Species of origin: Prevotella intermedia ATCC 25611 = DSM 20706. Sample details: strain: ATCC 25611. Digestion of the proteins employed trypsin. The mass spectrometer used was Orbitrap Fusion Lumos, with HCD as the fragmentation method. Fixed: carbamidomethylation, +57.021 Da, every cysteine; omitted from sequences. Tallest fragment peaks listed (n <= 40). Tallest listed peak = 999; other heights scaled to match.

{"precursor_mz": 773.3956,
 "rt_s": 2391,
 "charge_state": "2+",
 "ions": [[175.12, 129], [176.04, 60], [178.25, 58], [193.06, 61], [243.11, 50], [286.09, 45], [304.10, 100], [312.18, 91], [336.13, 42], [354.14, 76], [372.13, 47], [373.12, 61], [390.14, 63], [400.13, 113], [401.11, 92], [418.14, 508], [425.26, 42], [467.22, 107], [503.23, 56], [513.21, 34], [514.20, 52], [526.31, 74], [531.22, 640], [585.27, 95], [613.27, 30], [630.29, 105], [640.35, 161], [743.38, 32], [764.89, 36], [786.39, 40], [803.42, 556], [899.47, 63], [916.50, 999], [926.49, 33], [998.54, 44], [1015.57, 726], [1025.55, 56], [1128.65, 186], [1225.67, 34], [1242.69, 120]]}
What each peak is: 175.12: y1+ +R; 312.18: y2+ +H; 425.26: y3+ +L; 526.31: y4+ +T; 640.35: y5+ +N; 803.42: y6+ +Y; 916.50: y7+ +I; 1015.57: y8+ +V; 1128.65: y9+ +L; 1242.69: y10+ +N; 176.04: b1+ +(+27.99)-M(+15.99); 304.10: b2+ +Q; 418.14: b3+ +N; 531.22: b4+ +L; 630.29: b5+ +V; 743.38: b6+ +I; 786.39: y6-NH3+; 899.47: y7-NH3+; 998.54: y8-NH3+; 1225.67: y10-NH3+; 286.09: b2-H2O+; 354.14: b3-CH4SO+; 400.13: b3-H2O+; 401.11: b3-NH3+; 467.22: b4-CH4SO+; 513.21: b4-H2O+; 514.20: b4-NH3+; 613.27: b5-NH3+; 390.14: a3+; 503.23: a4+; 764.89: prec-NH3++; 243.11: QN internal
Proposed sequence: (+27.99)-M(+15.99)QNLVIYNTLHR
Assignment confidence: moderate
Observed mass: 1544.777 Da